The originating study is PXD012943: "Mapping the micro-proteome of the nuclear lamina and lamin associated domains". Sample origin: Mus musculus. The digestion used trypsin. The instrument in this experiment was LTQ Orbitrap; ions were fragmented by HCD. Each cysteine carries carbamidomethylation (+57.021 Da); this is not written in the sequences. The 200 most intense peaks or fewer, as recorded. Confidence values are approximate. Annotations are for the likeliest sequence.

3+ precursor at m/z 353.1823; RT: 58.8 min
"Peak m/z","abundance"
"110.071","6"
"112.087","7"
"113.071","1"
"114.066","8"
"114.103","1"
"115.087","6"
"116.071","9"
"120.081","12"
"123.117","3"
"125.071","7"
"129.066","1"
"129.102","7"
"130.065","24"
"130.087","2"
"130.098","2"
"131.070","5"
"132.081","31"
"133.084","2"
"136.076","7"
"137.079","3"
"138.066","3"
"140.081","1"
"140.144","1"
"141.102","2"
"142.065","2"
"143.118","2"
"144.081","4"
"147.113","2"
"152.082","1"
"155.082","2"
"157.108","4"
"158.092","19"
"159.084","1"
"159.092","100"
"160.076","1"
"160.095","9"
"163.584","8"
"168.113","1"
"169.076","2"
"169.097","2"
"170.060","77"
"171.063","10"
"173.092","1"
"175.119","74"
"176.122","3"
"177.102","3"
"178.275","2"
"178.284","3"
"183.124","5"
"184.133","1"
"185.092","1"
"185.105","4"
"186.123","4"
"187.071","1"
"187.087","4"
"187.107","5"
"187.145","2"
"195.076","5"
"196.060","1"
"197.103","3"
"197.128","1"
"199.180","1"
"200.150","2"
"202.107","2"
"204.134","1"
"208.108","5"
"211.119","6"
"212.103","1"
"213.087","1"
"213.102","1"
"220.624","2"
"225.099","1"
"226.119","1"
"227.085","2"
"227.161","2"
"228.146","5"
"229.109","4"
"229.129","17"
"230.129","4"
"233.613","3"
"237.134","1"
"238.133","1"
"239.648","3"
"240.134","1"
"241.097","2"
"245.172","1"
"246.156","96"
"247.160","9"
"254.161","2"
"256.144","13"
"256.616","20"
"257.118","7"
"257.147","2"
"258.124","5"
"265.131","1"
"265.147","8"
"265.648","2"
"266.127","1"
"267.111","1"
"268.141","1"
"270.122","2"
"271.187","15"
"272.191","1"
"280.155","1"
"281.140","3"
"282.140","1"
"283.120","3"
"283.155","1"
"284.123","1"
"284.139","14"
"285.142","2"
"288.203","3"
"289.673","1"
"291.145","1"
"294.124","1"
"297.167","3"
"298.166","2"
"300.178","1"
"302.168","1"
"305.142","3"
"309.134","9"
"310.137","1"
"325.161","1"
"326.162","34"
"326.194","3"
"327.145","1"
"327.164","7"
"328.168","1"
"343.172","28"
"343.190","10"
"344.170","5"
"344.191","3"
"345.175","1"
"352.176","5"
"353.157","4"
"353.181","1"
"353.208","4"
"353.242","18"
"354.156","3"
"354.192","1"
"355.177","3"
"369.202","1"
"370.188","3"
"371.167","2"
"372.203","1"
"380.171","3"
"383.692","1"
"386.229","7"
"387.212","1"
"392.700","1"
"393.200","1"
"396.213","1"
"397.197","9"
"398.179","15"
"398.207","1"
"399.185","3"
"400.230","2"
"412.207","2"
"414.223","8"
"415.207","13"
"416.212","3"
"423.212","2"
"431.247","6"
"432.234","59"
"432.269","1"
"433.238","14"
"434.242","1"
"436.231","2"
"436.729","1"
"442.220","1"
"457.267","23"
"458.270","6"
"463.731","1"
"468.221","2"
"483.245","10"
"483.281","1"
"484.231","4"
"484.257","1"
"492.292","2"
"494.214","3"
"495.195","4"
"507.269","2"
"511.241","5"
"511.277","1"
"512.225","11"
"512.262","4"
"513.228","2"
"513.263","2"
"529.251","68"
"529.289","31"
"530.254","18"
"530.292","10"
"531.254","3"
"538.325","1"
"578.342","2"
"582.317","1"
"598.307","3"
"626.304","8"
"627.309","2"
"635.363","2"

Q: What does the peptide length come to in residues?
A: The peptide has 8 residues.

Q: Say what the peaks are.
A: 112.087 (Imm-R-NH3); 157.108 (y1-H2O); 158.092 (y1-NH3); 159.092 (Imm-W); 160.095 (Imm-W isotope); 163.584 (b2-NH3 2+); 175.119 (y1); 176.122 (y1 isotope); 185.092 (int DP-CO); 187.071 (int AD); 208.108 (y3-NH3 2+); 213.087 (int DP); 228.146 (y2-H2O); 229.129 (y2-NH3); 230.129 (int WA-CO); 246.156 (y2); 247.160 (y2 isotope); 256.144 (int PW-CO); 256.616 (b4-NH3 2+); 257.118 (b4-NH3 2+ isotope); 257.147 (int PW-CO isotope); 258.124 (int WA); 265.131 (b4 2+); 265.147 (y4 2+); 265.648 (y4 2+ isotope); 284.123 (int ADP); 284.139 (int PW); 285.142 (int PW isotope); 305.142 (b5-NH3 2+); 326.162 (b2-NH3); 327.164 (b2-NH3 isotope); 328.168 (b2-NH3 2nd isotope); 343.172 (int RAD); 343.190 (b2); 344.191 (b2 isotope); 353.181 (precursor 3+); 355.177 (int PWA); 386.229 (a3); 396.213 (b3-H2O); 397.197 (b3-NH3); 398.179 (b6-NH3 2+); 414.223 (b3); 415.207 (y3-NH3); 416.212 (y3-NH3 isotope); 432.234 (y3); 433.238 (y3 isotope); 434.242 (y3 2nd isotope); 436.231 (y7 2+); 436.729 (y7 2+ isotope); 511.241 (b4-H2O); 511.277 (y4-H2O); 512.225 (b4-NH3); 512.262 (y4-NH3); 513.228 (b4-NH3 isotope); 513.263 (y4-NH3 isotope); 529.251 (b4); 529.289 (y4); 530.254 (b4 isotope); 530.292 (y4 isotope); 531.254 (b4 2nd isotope); 598.307 (a5); 626.304 (b5); 627.309 (b5 isotope)

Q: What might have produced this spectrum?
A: WRADPWAR
P(correct): 0.99

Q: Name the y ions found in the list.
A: y1, y2, y3, y4 and y7.

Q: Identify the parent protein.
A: Lysine-specific histone demethylase 1A (Kdm1a, Q6ZQ88), residues 752 to 759.

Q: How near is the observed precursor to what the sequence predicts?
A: Theoretical m/z = 353.1824, thus error = -0.3 ppm.

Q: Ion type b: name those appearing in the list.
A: b2, b3, b4 and b5.